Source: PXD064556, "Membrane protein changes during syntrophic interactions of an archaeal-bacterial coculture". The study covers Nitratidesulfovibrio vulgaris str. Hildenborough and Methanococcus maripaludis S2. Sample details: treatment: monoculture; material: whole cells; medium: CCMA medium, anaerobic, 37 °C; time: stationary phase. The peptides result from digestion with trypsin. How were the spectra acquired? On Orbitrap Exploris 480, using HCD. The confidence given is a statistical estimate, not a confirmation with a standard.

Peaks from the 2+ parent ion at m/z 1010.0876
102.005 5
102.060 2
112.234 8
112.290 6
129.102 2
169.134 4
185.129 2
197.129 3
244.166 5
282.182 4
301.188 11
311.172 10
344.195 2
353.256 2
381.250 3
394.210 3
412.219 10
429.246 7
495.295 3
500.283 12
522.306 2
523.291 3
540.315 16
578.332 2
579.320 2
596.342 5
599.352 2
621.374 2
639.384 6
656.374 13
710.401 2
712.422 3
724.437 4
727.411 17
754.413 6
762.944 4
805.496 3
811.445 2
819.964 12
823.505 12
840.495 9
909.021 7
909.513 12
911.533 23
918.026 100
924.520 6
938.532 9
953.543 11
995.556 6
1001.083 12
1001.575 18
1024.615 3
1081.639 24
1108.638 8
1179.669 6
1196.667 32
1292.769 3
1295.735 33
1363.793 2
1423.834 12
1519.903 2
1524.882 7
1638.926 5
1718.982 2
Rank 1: LAPVNTKVDGIAIAGVAQGPK (99%)
Molecular formula: C90H155N25O27 | Calculated monoisotopic mass: 2018.1524 Da | Error: +4.1 ppm | Intensity explained: 92% | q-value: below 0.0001 | From protein: H(2)/formate:CoB-CoM heterodisulfide,ferredoxin reductase subunit A (hdrA, Q6LWL2) | Protein positions: 525-545 | Neutral mass: 2018.161 Da
Peak assignments:
102.005 5 none
102.060 2 none
112.234 8 none
112.290 6 none
129.102 2 y1-H2O
169.134 4 int. PV-CO
185.129 2 b2
197.129 3 int. PV
244.166 5 y2
282.182 4 b3
301.188 11 y3
311.172 10 int. PVN
344.195 2 int. NTK
353.256 2 a4
381.250 3 b4
394.210 3 none
412.219 10 y4-NH3
429.246 7 y4
495.295 3 b5
500.283 12 y5
522.306 2 none
523.291 3 none
540.315 16 int. PVNTK
578.332 2 b6-H2O
579.320 2 b6-NH3
596.342 5 b6
599.352 2 y6
621.374 2 none
639.384 6 int. PVNTKV
656.374 13 y7
710.401 2 none
712.422 3 y15++
724.437 4 b7
727.411 17 y8
754.413 6 none
762.944 4 y16++
805.496 3 b8-H2O
811.445 2 y17-NH3++
819.964 12 y17++
823.505 12 b8
840.495 9 y9
909.021 7 y19-H2O++
909.513 12 y19-NH3++
911.533 23 y10
918.026 100 y19++
924.520 6 none
938.532 9 b9
953.543 11 y20++
995.556 6 b10
1001.083 12 p-H2O++
1001.575 18 p-NH3++
1024.615 3 y11
1081.639 24 y12
1108.638 8 b11
1179.669 6 b12
1196.667 32 y13
1292.769 3 b13
1295.735 33 y14
1363.793 2 b14
1423.834 12 y15
1519.903 2 none
1524.882 7 y16
1638.926 5 y17
1718.982 2 b18